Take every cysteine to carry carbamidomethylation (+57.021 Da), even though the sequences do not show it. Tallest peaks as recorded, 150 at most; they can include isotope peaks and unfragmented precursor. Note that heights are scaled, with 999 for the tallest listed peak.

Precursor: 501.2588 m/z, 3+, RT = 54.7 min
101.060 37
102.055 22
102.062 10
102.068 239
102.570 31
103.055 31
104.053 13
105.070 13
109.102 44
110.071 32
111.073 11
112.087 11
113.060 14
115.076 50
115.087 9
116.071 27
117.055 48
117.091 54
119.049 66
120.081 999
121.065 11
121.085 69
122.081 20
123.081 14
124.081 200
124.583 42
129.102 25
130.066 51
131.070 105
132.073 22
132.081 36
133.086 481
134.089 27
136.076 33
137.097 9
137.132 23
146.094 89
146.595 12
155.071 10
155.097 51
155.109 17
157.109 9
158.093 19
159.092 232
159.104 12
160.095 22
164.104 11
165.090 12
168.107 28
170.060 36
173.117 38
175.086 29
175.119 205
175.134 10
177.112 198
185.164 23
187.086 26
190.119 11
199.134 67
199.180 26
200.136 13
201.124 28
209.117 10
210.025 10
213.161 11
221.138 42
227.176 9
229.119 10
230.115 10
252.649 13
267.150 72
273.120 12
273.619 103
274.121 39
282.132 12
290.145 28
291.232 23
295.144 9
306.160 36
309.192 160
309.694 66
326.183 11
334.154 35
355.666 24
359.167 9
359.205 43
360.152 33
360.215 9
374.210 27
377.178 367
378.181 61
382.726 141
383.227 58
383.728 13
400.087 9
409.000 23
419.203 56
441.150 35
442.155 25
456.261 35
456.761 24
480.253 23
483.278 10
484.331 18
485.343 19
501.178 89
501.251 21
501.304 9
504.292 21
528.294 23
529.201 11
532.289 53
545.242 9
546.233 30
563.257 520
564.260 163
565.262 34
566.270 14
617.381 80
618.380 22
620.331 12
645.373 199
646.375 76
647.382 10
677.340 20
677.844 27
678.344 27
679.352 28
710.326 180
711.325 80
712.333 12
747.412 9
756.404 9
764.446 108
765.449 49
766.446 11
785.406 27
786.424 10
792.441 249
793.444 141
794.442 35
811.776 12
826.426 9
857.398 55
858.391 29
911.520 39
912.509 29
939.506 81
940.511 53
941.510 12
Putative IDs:
1. FDRLLFFWSDR - 99%
Monoisotopic mass: 1500.7514 Da
Explained intensity: 56%
Bonds covered: 10 of 10
Measured neutral mass: 1500.755 Da
Stretches of unproven order: none
Annotated peaks:
120.081,imm(F)
563.257,y4
377.178,y3
792.441,b6
159.092,imm(W)
175.119,y1
645.373,b5
710.326,y5
564.260,y4 iso1
793.444,b6 iso1
764.446,a6
273.619,y4-NH3++
939.506,b7
617.381,a5
711.325,y5 iso1
646.375,b5 iso1
267.150,FF-CO internal
121.085,imm(F) iso1
378.181,y3 iso1
419.203,b3
857.398,y6
532.289,b4
940.511,b7 iso1
765.449,a6 iso1
911.520,a7
274.121,y4-NH3++ iso1
306.160,FW-CO internal
334.154,FW internal
794.442,b6 iso2
565.262,y4 iso2
360.152,y3-NH3
546.233,y4-NH3
290.145,y2
677.844,y10++
678.344,y10++ iso1
199.180,LL-CO internal
355.666,y5++
618.380,a5 iso1
160.095,imm(W) iso1
504.292,a4
158.093,y1-NH3
566.270,y4 iso3
273.120,y2-NH3
941.510,b7 iso2
712.333,y5 iso2
282.132,y4++
620.331,y9++
112.087,imm(R-NH3)
766.446,a6 iso2
647.382,b5 iso2
545.242,y4-H2O
295.144,FF internal
359.167,y3-H2O
227.176,LL internal
157.109,y1-H2O

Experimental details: The sample material stems from Homo sapiens. The sample: strain: HEK293T; medium: DMEM with 10% fetal calf serum and 2 mM glutamine; method: Q Exactive, HCD, label-free. Digestion: trypsin. Fragment ions were generated by HCD.